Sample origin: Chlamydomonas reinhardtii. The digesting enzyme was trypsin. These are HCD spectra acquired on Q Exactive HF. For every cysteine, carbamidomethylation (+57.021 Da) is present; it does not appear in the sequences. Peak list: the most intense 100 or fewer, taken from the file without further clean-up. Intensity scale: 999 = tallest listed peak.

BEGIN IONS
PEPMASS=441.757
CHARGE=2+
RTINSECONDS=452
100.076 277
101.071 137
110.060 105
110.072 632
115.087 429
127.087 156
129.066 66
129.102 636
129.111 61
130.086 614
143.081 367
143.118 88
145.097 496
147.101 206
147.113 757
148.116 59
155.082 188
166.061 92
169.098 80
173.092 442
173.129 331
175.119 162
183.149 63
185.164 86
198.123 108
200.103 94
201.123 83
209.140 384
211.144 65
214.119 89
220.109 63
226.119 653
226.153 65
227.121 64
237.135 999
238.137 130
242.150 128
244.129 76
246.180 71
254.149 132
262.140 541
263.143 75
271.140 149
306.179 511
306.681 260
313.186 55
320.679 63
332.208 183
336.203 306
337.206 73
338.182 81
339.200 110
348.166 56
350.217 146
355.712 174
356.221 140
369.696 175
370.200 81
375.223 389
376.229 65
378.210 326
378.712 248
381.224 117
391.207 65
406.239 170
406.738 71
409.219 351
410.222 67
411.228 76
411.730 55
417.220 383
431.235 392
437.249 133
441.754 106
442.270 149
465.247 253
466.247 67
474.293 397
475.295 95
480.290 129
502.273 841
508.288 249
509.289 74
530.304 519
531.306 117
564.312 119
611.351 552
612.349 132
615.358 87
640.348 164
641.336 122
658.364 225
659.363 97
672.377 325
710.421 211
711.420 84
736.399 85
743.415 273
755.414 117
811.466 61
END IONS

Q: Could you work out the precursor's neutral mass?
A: The expression (m/z − 1.00728) × 2 evaluates to 881.499 Da.

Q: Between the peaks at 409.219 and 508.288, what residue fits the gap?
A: The observed gap, 99.069, agrees with the residue mass of valine (V), 99.068.

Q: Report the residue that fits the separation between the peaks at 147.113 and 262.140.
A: Observed difference: 115.027. Matching residue: aspartate (D). Residue mass: 115.027.

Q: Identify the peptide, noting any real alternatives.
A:
#1 ATVHVIDK (99%)

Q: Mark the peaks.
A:
147.113 y1
129.102 y1-H2O
110.072 immonium H
130.086 y1-NH3
611.351 y5
262.140 y2
306.179 y5++
145.097 a2
173.092 b2
474.293 y4
375.223 y3
409.219 b4
336.203 int. VHV
306.681 y5++ iso1
465.247 int. HVID
508.288 b5
710.421 y6
155.082 b2-H2O
355.712 y6++
406.239 y7++
350.217 int. HVI
437.249 int. TVHV
612.349 y5 iso1
254.149 b3-H2O
480.290 a5
381.224 a4
441.754 parent++
475.295 y4 iso1
736.399 b7
711.420 y6 iso1
338.182 int. TVH
244.129 y2-H2O
263.143 y2 iso1
509.289 b5 iso1
337.206 int. VHV iso1
406.738 y7++ iso1
466.247 int. HVID iso1
410.222 b4 iso1
391.207 b4-H2O
376.229 y3 iso1
811.466 y7
148.116 y1 iso1

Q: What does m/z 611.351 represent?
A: The peak at m/z 611.351 is y5: the last 5 residues (HVIDK), charge 1+.

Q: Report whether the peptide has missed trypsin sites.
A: No missed sites.